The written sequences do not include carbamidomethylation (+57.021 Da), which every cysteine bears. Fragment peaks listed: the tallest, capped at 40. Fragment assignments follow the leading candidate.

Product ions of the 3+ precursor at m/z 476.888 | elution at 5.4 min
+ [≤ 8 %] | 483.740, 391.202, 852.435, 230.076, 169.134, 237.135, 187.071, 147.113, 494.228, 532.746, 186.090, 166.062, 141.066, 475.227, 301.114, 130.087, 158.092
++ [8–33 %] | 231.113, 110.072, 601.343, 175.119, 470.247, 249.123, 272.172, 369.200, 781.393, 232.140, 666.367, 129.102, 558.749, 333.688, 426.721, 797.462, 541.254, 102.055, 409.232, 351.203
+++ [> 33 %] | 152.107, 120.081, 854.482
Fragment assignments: 175.119: y1, 232.140: y2, 369.200: y3, 470.247: y4, 666.367: y5, 333.688: y5^2+, 781.393: y6, 391.202: y6^2+, 852.435: y7, 426.721: y7^2+, 483.740: y8^2+, 541.254: y9^2+, 158.092: y1-NH3, 475.227: y8-NH3^2+, 532.746: y9-NH3^2+, 102.055: a1, 249.123: a2, 187.071: internal AD, 230.076: internal DN, 301.114: internal ADN, 110.072: immonium H, 120.081: immonium F
Best match: EFADNADK[+68.0262]THGR 0.99
Calculated mass: 1427.6430 Da
Backbone bonds with an ion: 9 of 11
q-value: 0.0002
Source protein: Respiratory nitrate reductase 1 alpha chain (narG, P09152)
Measured neutral mass: 1427.642 Da
Order taken from the database: E1-A3

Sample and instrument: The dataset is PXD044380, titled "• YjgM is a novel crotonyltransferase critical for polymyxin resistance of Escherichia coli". Sample organism: Escherichia coli. The study asks whether lysine crotonylation occurs in Escherichia coli and how the crotonyltransferase YjgM affects polymyxin resistance through crotonylation of PmrA. Crotonylated peptides were enriched from whole-cell protein digests and analysed by LC-MS/MS. Only one wild-type run is deposited here. Recorded for this sample: material: whole-cell protein; genotype: wild type; extract: crotonyl-lysine peptide enrichment. Proteolytic enzyme: trypsin. Note that the data were acquired on Q Exactive with HCD fragmentation.